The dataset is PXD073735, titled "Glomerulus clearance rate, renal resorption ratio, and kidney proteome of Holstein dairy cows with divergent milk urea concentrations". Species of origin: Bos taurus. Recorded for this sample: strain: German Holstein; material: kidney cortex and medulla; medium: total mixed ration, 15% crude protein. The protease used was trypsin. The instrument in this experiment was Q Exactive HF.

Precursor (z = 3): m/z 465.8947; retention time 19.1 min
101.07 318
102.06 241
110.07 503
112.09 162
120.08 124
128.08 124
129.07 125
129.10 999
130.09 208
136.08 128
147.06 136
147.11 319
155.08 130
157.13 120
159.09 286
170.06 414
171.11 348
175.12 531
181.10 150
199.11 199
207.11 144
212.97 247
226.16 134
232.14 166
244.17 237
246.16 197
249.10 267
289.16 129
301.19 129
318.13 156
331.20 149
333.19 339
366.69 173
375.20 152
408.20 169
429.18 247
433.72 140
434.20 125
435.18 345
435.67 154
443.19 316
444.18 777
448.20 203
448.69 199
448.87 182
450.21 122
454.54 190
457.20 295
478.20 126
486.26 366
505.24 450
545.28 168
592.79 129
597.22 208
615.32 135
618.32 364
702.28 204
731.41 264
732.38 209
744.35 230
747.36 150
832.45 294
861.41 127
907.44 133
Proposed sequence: NPSHVNELC[Propionamide]SPK (99%)
PTMs: propionamide on C9 | Chemical formula: C58H94N18O20S | Explained intensity: 25% | Residues the ladder does not order: N1-P2, S3-V5
Peaks accounted for: y1 147.11, y2 244.17, y3 331.20, y4 505.24, y5 618.32, y6 747.36, y7 861.41, y10^2 592.79, y1-H2O 129.10, y1-NH3 130.09, immonium E 102.06, immonium H 110.07